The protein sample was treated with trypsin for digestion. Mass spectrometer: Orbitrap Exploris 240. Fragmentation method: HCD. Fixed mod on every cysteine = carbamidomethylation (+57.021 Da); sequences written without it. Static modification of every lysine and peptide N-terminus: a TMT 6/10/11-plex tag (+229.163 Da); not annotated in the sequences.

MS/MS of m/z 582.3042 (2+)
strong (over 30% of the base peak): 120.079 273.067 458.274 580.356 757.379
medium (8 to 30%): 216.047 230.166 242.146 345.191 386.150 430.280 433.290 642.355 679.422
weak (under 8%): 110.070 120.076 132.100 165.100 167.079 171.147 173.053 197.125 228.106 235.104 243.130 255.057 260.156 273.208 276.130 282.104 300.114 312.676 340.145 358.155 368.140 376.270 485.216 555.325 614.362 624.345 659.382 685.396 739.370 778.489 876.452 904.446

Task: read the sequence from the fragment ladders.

The precursor has m/z 582.3042 and charge 2+, which gives a neutral mass of 1162.594 Da.

b series, N-terminal end first, starting from the mass of a proton (1.007):
b1 345.191: +344.184 = D with the terminal +229.16
b2 458.274: +113.083 = L/I
b3 555.325: +97.051 = P
b4 642.355: +87.030 = S
b5 757.379: +115.024 = D
b6 904.446: +147.067 = F
Mass difference, last b ion to MH+ minus H2O: 241.14 = a gap, perhaps L/I + Q

Reading, N- to C-terminus: DLPSDF[241.14] (unresolved stretches are given as masses). L = Leu or Ile.

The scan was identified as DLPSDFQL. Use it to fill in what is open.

Gap 241.14 -> QL (241.143)
Whole peptide: calculated 1162.607 Da, measured 1162.594.

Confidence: very high, 99%
Peaks accounted for: y(1) at 132.100 | y(2) at 260.156 | b(1) at 345.191 | b(2) at 458.274 | b(3) at 555.325 | b(4) at 642.355 | b(5) at 757.379 | b(6) at 904.446 | y(2)-H2O at 242.146 | y(2)-NH3 at 243.130 | b(4)-H2O at 624.345 | b(5)-H2O at 739.370 | a(2) at 430.280 | a(4) at 614.362 | a(6) at 876.452 | internal FQ at 276.130 | internal PSD-H2O at 282.104 | internal PSD at 300.114 | imm F at 120.079 | tag ion at 230.166